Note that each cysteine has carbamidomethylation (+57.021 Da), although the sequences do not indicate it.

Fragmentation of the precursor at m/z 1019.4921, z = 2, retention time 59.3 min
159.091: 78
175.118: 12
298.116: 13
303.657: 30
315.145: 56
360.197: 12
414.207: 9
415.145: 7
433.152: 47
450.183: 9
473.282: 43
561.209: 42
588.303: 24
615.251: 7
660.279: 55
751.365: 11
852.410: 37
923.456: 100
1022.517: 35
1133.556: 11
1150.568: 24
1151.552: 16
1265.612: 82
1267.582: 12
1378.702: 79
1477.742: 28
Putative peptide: DMWQVIDQVATYDLGGAR
Conf.: 0.99
Elemental formula: C89H136N24O29S; Monoisotopic mass: 2036.9626 Da; Precursor error: +3.5 ppm; Intensity explained: 89%; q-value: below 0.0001; Protein match: Uncharacterized protein (C5615_17885, A0A2S8IQJ2); Location: 440-457; Observed mass: 2036.970 Da
Interpreted peaks: W immonium at 159.091, y1 at 175.118, WQ internal at 315.145, y4 at 360.197, b3-H2O at 415.145, b3 at 433.152, y5 at 473.282, b4 at 561.209, y6 at 588.303, b5 at 660.279, y7 at 751.365, y8 at 852.410, y9 at 923.456, y10 at 1022.517, y11-NH3 at 1133.556, y11 at 1150.568, y12 at 1265.612, y13 at 1378.702, y14 at 1477.742

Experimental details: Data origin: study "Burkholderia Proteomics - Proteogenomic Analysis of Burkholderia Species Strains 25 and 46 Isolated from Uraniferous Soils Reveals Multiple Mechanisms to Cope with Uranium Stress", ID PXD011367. The analysed material came from Burkholderia sp. H5.7(2011). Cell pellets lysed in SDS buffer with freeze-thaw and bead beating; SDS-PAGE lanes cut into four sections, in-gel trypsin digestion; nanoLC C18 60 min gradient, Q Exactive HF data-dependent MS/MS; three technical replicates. Recorded for this sample: strain: SRS-46; genome: SAMN08567954; material: cells; treatment: uranyl nitrate; dose: 1000 µM uranium; time: 1 day; medium: 4 M medium with 0.04% yeast extract. Digestion protease: trypsin.